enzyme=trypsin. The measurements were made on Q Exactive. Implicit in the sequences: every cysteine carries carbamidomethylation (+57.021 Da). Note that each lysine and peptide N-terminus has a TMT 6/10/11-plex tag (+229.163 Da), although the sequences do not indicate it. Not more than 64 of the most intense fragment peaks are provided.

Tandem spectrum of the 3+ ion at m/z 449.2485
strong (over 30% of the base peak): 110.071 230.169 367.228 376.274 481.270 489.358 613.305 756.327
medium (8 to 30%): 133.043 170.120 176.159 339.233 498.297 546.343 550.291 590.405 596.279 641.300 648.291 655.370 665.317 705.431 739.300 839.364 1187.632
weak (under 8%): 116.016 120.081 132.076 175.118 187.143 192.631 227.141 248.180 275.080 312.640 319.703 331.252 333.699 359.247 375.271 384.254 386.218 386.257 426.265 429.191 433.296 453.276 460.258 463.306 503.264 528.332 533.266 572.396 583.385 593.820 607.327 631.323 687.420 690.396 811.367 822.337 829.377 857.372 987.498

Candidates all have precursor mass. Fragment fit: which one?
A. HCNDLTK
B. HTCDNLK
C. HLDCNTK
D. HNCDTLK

HNCDTLK, listed as D. Ion types: b and y; matched: 6 for A, 5 for B, 2 for C and 10 for D.

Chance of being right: 99%
Peak assignments:
- y1, 376.274
- y2, 489.358
- y3, 590.405
- y4, 705.431
- b1, 367.228
- b2, 481.270
- b3, 641.300
- b4, 756.327
- b5, 857.372
- b5^2, 429.191
- y1-NH3, 359.247
- y3-H2O, 572.396
- y4-H2O, 687.420
- b3-NH3^2, 312.640
- b4-NH3, 739.300
- b5-H2O, 839.364
- a1, 339.233
- a2, 453.276
- a3, 613.305
- a5, 829.377
- int NC, 275.080
- imm H, 110.071
- imm C(cam), 133.043
- intact tag, 230.169